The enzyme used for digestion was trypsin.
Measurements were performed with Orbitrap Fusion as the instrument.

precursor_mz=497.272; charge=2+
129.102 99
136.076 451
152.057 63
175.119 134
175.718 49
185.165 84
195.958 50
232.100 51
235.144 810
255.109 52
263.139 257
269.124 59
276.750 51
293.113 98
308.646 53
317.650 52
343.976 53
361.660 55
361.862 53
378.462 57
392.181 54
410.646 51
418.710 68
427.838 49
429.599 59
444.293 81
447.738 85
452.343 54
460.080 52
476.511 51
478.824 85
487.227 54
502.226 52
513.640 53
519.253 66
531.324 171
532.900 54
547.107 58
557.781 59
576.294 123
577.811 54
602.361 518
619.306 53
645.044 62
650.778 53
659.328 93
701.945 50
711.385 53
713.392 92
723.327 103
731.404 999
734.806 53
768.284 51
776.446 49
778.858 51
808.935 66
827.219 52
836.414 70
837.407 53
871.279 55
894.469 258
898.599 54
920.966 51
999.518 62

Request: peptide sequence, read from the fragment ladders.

The precursor ion (m/z 497.272, charge 2+) has a neutral mass of 992.529 Da.

y ladder (C-terminus first), start = water + proton (19.018):
y1 175.119: +156.101 = R
y? 444.293: +269.174 = maybe L/I + R; order not shown
y? 531.324: +87.031 = S
y? 602.361: +71.037 = A
y? 731.404: +129.043 = E
y? 894.469: +163.065 = Y
Spacing between the final y ion and MH+: 99.07 = V

b ions: N-terminus first, starting mass one proton (1.007):
b2 263.139: +262.132 = maybe V + Y; order not shown
b3 392.181: +129.042 = E

From these steps alone: VYEAS(269.174 Da)R.

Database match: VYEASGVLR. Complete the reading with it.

The gap of 269.174 is GVL, calculated 269.174.
Whole peptide: calculated 992.529 Da, measured 992.529.

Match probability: 0.99
Fragment annotation: {"175.119": "y_1 +R", "444.293": "y_4 +GVL", "531.324": "y_5 +S", "602.361": "y_6 +A", "731.404": "y_7 +E", "894.469": "y_8 +Y", "447.738": "y_8²⁺", "263.139": "b_2 +VY", "392.181": "b_3 +E", "713.392": "y_7-H2O", "235.144": "a_2", "293.113": "int YE", "136.076": "imm(Y)"}